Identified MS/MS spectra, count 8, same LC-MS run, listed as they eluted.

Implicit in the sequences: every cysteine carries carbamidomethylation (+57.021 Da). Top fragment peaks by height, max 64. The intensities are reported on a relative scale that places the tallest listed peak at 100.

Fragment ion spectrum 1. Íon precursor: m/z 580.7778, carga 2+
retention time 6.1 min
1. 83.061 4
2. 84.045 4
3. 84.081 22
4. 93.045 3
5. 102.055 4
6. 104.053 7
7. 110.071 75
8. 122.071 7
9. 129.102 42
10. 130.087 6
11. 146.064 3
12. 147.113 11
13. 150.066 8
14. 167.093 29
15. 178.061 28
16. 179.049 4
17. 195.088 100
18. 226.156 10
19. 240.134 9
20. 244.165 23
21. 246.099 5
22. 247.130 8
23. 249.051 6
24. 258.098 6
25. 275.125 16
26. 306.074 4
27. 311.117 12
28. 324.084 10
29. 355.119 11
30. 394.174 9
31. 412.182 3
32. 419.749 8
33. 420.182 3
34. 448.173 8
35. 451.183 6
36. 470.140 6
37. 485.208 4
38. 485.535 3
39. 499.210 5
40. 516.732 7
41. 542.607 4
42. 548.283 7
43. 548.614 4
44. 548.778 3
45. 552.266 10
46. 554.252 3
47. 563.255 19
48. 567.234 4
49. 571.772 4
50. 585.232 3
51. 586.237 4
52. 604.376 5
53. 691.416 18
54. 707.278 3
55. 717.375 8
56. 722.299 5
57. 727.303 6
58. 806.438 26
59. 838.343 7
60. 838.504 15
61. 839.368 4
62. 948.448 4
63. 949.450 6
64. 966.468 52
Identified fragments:
  195.088 b2
  110.071 immonium H
  966.468 y8
  129.102 y1-H2O
  167.093 a2
  806.438 y7
  84.081 immonium K-NH3
  691.416 y6
  355.119 b3
  147.113 y1
  552.266 y9++
  949.450 y8-NH3
  130.087 y1-NH3
  451.183 b8++
  604.376 y5
  499.210 b9-NH3++
  571.772 prec-H2O++
  948.448 y8-H2O
Sequence: GHCDSSTRIK
P(correct): 99%
PTMs: only the fixed ones; Bonds covered: 7 of 9

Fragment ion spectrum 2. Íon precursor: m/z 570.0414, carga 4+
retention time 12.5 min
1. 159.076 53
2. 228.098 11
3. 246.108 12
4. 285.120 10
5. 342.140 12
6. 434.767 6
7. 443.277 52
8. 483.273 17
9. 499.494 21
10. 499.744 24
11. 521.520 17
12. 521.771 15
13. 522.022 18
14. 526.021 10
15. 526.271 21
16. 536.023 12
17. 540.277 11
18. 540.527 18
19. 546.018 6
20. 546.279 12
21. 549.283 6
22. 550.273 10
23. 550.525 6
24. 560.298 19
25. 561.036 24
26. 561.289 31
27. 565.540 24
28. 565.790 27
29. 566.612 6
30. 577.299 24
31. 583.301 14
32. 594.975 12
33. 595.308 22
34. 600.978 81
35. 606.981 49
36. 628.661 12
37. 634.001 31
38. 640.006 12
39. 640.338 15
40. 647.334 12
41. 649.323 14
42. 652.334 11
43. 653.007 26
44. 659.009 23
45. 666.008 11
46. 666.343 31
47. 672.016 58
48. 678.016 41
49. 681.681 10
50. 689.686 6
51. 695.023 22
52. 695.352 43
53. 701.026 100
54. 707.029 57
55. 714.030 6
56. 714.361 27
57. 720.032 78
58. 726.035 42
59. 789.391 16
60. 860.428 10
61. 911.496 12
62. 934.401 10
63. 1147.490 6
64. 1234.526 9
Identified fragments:
  707.029 y19+++
  159.076 b2
  443.277 y6++
  606.981 y15+++
  726.035 y20+++
  678.016 y18+++
  565.790 prec-H2O++++ isotope
  565.540 prec-H2O++++
  659.009 y17+++
  640.338 y16+++ isotope
  583.301 y14+++
  246.108 b3
  342.140 b5-H2O
  640.006 y16+++
  228.098 b3-H2O
  285.120 b4-H2O
  434.767 y6-NH3++
Sequence: TGSGGVASSSESNRDRRERLR
P(correct): 90%
PTMs: none; Bonds covered: 8 of 20

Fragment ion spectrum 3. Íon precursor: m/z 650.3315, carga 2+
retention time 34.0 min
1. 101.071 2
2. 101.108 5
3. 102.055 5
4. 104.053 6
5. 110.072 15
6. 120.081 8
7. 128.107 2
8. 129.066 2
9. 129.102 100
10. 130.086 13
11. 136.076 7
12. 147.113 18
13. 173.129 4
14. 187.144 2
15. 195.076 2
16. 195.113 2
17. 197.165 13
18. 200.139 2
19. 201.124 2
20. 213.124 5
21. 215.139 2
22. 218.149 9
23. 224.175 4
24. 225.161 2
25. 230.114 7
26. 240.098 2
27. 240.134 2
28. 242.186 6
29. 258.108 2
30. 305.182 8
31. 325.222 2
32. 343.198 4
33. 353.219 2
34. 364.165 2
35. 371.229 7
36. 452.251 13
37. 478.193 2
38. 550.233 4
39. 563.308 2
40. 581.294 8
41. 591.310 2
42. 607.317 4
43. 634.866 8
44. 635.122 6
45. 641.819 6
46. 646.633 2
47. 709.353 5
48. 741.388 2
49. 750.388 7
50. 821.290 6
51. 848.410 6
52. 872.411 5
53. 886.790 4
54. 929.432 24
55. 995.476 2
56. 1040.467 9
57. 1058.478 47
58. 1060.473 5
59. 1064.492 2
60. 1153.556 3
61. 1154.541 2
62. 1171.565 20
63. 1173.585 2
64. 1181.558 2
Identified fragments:
  129.102 y1-H2O
  1058.478 y9
  929.432 y8
  1171.565 y10
  147.113 y1
  452.251 y4
  130.086 y1-NH3
  1040.467 y9-H2O
  218.149 y2
  305.182 y3
  581.294 y5
  120.081 immonium F
  371.229 b3
  136.076 immonium Y
  230.114 internal QE-CO
  641.819 prec-NH3++
  848.410 b7
  242.186 b2
  872.411 y7
  102.055 immonium E
  101.108 a1
  709.353 y6
  224.175 b2-H2O
  1153.556 b10
  353.219 b3-H2O
  1064.492 b9-H2O
  101.071 immonium Q
  1154.541 y10-NH3
  225.161 b2-NH3
  200.139 y2-H2O
  478.193 internal EGYQ
  201.124 y2-NH3
  591.310 b5
  995.476 b8
  258.108 internal QE
  240.098 internal QE-H2O
Sequence: KIEGYQEFSAK
P(correct): 99%
PTMs: none; Bonds covered: 10 of 10

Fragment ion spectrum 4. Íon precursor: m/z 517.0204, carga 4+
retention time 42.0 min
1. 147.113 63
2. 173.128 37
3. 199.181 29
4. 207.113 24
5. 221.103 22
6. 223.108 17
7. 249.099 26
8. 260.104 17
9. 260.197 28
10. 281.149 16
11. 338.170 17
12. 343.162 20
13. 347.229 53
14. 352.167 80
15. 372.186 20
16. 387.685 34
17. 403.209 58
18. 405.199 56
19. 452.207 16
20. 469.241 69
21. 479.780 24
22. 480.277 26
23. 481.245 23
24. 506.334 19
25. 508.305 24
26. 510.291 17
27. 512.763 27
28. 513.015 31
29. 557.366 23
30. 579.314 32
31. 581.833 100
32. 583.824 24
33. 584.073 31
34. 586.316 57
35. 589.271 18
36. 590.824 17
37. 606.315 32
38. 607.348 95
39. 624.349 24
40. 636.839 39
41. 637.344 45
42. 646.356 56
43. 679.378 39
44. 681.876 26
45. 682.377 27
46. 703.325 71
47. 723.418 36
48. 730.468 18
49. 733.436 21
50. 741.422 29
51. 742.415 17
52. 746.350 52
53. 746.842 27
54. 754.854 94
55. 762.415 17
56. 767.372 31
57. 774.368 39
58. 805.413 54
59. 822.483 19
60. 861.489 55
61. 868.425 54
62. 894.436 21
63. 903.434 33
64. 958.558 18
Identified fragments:
  581.833 y10++
  754.854 b13++
  352.167 b6++
  703.325 b6
  147.113 y1
  405.199 b3
  646.356 y11++
  347.229 y3
  637.344 y11-H2O++
  774.368 b7
  387.685 b7++
  903.434 b16++
  513.015 prec-NH3++++ isotope
  741.422 y7-NH3
  260.197 y2
  512.763 prec-NH3++++
  682.377 y12++ isotope
  249.099 b2
  681.876 y12++
  557.366 y5
  221.103 a2
  894.436 b16-H2O++
  343.162 b6-H2O++
  452.207 b8++
Sequence: [Gln->pyro-Glu]-QHRPSNAEFTRSNPLSLK
P(correct): 99%
PTMs: cyclisation to pyroglutamate on the N-terminus; Bonds covered: 9 of 17

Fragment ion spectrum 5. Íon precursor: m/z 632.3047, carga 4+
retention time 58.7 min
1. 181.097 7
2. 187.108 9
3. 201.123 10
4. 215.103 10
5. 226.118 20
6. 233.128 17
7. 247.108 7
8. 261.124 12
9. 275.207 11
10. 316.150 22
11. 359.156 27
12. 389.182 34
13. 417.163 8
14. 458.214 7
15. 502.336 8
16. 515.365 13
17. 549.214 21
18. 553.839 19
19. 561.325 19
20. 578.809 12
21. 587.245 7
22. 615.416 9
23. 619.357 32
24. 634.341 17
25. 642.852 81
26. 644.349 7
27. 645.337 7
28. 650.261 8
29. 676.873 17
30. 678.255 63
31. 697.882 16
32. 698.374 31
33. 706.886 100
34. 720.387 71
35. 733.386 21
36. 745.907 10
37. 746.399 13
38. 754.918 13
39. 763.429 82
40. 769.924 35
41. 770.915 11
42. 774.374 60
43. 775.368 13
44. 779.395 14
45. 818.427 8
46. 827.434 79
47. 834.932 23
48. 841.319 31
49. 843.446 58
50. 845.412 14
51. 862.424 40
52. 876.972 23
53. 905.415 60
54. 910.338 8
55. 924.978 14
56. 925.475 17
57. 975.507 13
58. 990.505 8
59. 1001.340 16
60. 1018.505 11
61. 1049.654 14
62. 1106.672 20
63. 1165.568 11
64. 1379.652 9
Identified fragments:
  706.886 y11++
  763.429 y12++
  642.852 y10++
  678.255 b5
  843.446 y13++
  389.182 b3
  841.319 b6
  698.374 y11-NH3++
  834.932 y13-NH3++
  549.214 b4
  561.325 y9++
  634.341 y10-NH3++
  925.475 y14++ isotope
  233.128 a2
  697.882 y11-H2O++
  1001.340 b7
  924.978 y14++
  754.918 y12-NH3++
  515.365 y4
  261.124 b2
  650.261 a5
Sequence: PYQCEYCLQYFSRTDRVLK
P(correct): 99%
PTMs: only the fixed ones; Bonds covered: 10 of 18

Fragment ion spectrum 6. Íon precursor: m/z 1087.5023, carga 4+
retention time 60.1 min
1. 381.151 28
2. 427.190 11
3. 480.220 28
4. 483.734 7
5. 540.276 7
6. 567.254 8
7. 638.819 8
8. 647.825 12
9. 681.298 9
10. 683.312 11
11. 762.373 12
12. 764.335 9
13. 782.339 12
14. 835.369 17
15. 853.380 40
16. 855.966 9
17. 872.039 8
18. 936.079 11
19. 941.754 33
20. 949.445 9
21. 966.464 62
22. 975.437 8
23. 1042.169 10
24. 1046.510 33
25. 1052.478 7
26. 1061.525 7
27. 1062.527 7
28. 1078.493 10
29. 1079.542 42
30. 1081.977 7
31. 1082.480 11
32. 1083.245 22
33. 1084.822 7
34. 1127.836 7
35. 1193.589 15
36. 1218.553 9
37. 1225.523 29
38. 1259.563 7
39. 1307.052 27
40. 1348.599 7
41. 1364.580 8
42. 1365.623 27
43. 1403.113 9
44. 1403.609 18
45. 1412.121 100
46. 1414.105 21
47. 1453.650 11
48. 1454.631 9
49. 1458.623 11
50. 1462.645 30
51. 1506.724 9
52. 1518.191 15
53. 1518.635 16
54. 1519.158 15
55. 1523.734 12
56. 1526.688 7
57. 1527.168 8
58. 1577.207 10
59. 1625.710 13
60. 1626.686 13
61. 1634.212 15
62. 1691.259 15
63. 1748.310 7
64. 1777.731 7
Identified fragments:
  1412.121 y24++
  966.464 b9
  1079.542 b10
  853.380 b8
  1046.510 y8
  941.754 y24+++
  1462.645 y25++
  1225.523 y21++
  480.220 b4
  381.151 b3
  1365.623 y11
  1307.052 y22++
  1403.609 y24-NH3++
  835.369 b8-H2O
  1193.589 b11
  1634.212 y28++
  1625.710 y28-NH3++
  762.373 b14++
  782.339 b7
  647.825 b12++
  1523.734 b14
  427.190 b8++
  683.312 y11++
  1082.480 y18++ isotope
  1453.650 y25-H2O++
  1577.207 y27++
  1403.113 y24-H2O++
  764.335 b7-H2O
  949.445 b9-NH3
  1218.553 y10
  681.298 b6
  1506.724 b14-NH3
  638.819 b12-H2O++
  567.254 b5
  975.437 y25+++
  483.734 b9++
  1526.688 y26++
  1062.527 b10-NH3
  1081.977 y18++
  1348.599 y11-NH3
  1061.525 b10-H2O
  540.276 b10++
Sequence: DHQVSNTALLNTQTPIYGTEHNSENTDFGDSGRLYYCK as its M+1 isotope
P(correct): 90%
PTMs: only the fixed ones; Bonds covered: 18 of 37

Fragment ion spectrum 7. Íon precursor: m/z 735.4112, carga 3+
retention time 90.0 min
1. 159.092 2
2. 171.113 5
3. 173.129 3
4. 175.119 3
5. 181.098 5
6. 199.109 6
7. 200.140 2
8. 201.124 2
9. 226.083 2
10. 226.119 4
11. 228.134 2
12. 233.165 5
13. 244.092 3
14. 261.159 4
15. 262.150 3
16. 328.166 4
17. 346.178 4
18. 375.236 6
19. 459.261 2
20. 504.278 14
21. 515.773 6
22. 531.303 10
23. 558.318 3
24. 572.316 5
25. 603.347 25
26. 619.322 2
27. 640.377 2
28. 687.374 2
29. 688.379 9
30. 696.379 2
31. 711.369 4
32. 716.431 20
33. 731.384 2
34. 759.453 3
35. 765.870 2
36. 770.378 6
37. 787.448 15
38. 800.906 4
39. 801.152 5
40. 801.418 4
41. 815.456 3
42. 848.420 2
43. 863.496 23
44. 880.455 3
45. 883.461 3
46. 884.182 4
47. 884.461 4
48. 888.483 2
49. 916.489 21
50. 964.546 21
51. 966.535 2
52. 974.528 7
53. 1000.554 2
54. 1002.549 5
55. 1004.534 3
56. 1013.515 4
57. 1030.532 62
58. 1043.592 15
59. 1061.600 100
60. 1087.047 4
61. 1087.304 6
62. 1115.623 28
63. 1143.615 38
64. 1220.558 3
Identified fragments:
  1061.600 y9
  1030.532 b9
  1143.615 b10
  1115.623 a10
  603.347 y5
  863.496 y7
  964.546 y8
  916.489 b8
  716.431 y6
  787.448 b7
  1043.592 y9-H2O
  504.278 y4
  531.303 y9++
  688.379 b6
  199.109 internal PT
  515.773 b9++
  375.236 y3
  572.316 b10++
  181.098 internal PT-H2O
  171.113 internal AV
  233.165 a2
  328.166 internal PTF-H2O
  1013.515 b9-NH3
  261.159 b2
  346.178 internal PTF
  173.129 internal LS-CO
  175.119 y1
  759.453 a7
  262.150 y2
  244.092 internal EN
  687.374 internal PTFLVE
  201.124 internal LS
  459.261 internal LPTF
  228.134 internal NL
  226.083 internal EN-H2O
  200.140 internal NL-CO
Sequence: FLERAAVENLPTFLVELSR
P(correct): 99%
PTMs: none; Bonds covered: 14 of 18

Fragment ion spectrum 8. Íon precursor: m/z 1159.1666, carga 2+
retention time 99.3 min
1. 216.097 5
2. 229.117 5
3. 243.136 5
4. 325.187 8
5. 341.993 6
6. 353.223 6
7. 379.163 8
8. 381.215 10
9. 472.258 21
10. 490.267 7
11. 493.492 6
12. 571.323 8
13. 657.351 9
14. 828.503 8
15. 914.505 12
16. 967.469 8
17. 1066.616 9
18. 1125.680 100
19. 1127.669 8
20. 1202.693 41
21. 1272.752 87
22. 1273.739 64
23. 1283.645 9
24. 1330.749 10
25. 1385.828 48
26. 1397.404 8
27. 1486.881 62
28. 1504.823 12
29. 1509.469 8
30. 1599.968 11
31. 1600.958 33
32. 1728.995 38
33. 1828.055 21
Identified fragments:
  1125.680 y10
  1272.752 y11
  1486.881 y13
  1385.828 y12
  1728.995 y15
  1828.055 y16
  472.258 b5-H2O
  914.505 b9-H2O
  1599.968 y14
  571.323 b6-H2O
  828.503 y7
  325.187 b4-H2O
  490.267 b5
  229.117 internal VE
  243.136 internal EL
Sequence: SVVGFVELTIFPTVANLNRIK
P(correct): 90%
PTMs: none; Bonds covered: 8 of 20

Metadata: The sample comes from Homo sapiens. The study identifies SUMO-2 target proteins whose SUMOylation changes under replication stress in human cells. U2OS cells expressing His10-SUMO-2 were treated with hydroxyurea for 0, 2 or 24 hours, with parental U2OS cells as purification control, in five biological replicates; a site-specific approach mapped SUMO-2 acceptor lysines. Experimental condition: strain: U2OS; treatment: hydroxyurea; time: 24 h; extract: His10-SUMO-2 conjugate purification (denaturing). Enzyme used for proteolysis: trypsin. The fragments were produced by HCD.